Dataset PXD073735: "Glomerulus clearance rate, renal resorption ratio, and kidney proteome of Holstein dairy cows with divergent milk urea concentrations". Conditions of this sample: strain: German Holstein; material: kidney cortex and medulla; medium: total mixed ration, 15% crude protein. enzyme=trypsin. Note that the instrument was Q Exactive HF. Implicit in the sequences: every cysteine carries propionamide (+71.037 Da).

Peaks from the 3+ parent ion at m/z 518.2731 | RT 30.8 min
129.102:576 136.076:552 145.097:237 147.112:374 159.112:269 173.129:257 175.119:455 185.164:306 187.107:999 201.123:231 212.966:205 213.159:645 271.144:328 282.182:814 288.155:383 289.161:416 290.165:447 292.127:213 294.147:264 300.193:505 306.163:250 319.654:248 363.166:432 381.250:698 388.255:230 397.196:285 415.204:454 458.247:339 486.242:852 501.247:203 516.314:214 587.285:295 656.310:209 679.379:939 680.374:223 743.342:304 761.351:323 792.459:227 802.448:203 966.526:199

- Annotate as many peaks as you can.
  147.112 (y1), 159.112 (y3++), 388.255 (y4), 516.314 (y5), 679.379 (y6), 792.459 (y7), 966.526 (y9), 415.204 (b4), 486.242 (b5), 587.285 (b6), 294.147 (b6++), 761.351 (b8), 129.102 (y1-H2O), 201.123 (y2-NH3), 300.193 (y3-NH3), 397.196 (b4-H2O), 656.310 (b7-H2O), 743.342 (b8-H2O), 458.247 (a5), 288.155 (internal SSL), 292.127 (internal YQ), 363.166 (internal YQA), 136.076 (immonium Y)

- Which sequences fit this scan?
  RGSNATSSLYQAVAK - 99%

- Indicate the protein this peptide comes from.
  Cytochrome b-c1 complex subunit 2, mitochondrial (UQCRC2, P23004), residues 301 to 315; number of other genes with the same peptide: 2.

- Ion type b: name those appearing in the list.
  b4, b5, b6 and b8.